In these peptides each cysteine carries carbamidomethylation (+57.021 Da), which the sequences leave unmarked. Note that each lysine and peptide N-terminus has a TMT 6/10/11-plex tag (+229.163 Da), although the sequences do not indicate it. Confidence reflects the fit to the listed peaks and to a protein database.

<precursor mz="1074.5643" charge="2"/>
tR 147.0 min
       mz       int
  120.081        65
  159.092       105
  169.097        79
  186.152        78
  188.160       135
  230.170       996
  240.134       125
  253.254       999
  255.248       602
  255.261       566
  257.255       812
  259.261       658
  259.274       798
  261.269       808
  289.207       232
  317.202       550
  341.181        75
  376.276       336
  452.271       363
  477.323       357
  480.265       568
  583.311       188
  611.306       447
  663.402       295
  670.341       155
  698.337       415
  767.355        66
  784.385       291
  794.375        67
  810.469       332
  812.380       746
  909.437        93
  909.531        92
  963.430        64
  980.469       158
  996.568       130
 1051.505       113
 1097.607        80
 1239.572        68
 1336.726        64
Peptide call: SYMSNPAATSVFWTK
P(correct): 99%
Modified residues: only the fixed ones
Molecular formula: C93[13C]8H152N20[15N]2O27S
Precursor mass error: +0.6 ppm
Share of listed intensity explained: 56%
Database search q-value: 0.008
Protein match: Hemicentin (MGAL_10B047027, A0A8B6FU41)
Position in protein: 2364-2378
Species: Mytilus galloprovincialis
Peptide ends: one end was not made by the enzyme
Fragment matches: 120.08 [imm(F)] | 159.09 [imm(W)] | 169.10 [int PA] | 230.17 [cleaved tag] | 240.13 [int PAA] | 289.21 [a1] | 317.20 [b1] | 341.18 [int PAAT] | 376.28 [y1] | 452.27 [a2] | 477.32 [y2] | 480.27 [b2] | 583.31 [a3] | 611.31 [b3] | 663.40 [y3] | 670.34 [a4] | 698.34 [b4] | 784.39 [a5] | 794.38 [b5-H2O] | 810.47 [y4] | 812.38 [b5] | 909.44 [b6] | 909.53 [y5] | 980.47 [b7] | 996.57 [y6] | 1051.51 [b8]

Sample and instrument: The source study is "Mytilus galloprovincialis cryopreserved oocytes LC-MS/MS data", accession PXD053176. The sample under study is from Mytilus galloprovincialis. Experimental condition: material: oocytes; multiplexed conditions: seawater control, DMSO 1.5 M, ethylene glycol 1.5 M, each cryoprotectant with flash freezing or monitored slow freezing; fraction: 8. The enzyme used for digestion was trypsin. Spectrometer: LTQ Orbitrap Elite.